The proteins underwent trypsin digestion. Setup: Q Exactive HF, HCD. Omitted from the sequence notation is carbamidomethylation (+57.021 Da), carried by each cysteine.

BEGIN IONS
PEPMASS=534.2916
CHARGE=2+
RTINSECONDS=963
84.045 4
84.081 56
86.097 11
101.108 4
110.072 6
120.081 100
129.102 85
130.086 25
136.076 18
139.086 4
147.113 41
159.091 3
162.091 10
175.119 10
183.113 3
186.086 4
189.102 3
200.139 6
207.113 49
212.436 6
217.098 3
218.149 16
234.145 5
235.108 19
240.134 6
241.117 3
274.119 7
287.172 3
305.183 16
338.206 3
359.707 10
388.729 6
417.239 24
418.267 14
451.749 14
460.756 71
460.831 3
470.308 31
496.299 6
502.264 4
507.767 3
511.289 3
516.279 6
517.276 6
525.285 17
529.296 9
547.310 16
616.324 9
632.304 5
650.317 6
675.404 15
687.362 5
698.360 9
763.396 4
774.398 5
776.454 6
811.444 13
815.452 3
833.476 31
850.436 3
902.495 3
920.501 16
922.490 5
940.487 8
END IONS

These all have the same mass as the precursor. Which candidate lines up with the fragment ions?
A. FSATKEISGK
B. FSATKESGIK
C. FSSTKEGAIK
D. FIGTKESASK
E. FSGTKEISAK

E (FSGTKEISAK). How many b and y ions match? 6 for A, 6 for B, 6 for C, 6 for D and 17 for E.

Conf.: firm, 99%
Interpreted peaks: 147.113 [y1]; 218.149 [y2]; 305.183 [y3]; 418.267 [y4]; 547.310 [y5]; 675.404 [y6]; 338.206 [y6 2+]; 776.454 [y7]; 388.729 [y7 2+]; 833.476 [y8]; 417.239 [y8 2+]; 920.501 [y9]; 460.756 [y9 2+]; 235.108 [b2]; 650.317 [b6]; 763.396 [b7]; 850.436 [b8]; 129.102 [y1-H2O]; 130.086 [y1-NH3]; 200.139 [y2-H2O]; 287.172 [y3-H2O]; 529.296 [y5-H2O]; 902.495 [y9-H2O]; 451.749 [y9-H2O 2+]; 217.098 [b2-H2O]; 274.119 [b3-H2O]; 632.304 [b6-H2O]; 207.113 [a2]; 525.285 [prec-H2O 2+]; 84.045 [immonium E-H2O]; 84.081 [immonium K-NH3]; 86.097 [immonium L/I]; 101.108 [immonium K]; 120.081 [immonium F]